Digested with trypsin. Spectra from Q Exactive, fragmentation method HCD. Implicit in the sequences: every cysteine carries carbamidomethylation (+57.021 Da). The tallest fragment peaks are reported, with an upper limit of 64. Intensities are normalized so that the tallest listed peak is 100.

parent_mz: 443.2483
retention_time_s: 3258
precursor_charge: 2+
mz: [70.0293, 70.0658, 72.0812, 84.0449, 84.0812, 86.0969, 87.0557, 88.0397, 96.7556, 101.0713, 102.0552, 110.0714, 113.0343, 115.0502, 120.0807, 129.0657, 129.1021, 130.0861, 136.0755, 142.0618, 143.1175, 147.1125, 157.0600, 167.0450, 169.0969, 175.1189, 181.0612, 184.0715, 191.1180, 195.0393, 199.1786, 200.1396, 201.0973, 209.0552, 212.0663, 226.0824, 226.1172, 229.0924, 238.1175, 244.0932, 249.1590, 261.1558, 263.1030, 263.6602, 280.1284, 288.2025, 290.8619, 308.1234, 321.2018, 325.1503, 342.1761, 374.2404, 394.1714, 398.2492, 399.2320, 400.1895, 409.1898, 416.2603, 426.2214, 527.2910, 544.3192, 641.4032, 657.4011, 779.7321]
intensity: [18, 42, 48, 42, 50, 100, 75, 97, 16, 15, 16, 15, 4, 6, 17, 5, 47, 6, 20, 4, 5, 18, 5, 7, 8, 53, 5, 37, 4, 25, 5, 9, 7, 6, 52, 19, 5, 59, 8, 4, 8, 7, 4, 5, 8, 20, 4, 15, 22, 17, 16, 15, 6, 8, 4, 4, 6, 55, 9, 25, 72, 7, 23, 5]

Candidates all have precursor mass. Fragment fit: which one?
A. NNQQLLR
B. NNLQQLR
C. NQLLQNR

The answer is B. Matched b and y ions stand at 4 for A, 7 for B and 1 for C.

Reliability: 98%
Peaks accounted for:
| m/z | ion |
|---|---|
| 175.1189 | y1 |
| 288.2025 | y2 |
| 416.2603 | y3 |
| 544.3192 | y4 |
| 657.4011 | y5 |
| 229.0924 | b2 |
| 342.1761 | b3 |
| 398.2492 | y3-H2O |
| 399.2320 | y3-NH3 |
| 527.2910 | y4-NH3 |
| 212.0663 | b2-NH3 |
| 325.1503 | b3-NH3 |
| 87.0557 | a1 |
| 201.0973 | a2 |
| 84.0449 | imm Q-NH3 |
| 86.0969 | imm L/I |
| 101.0713 | imm Q |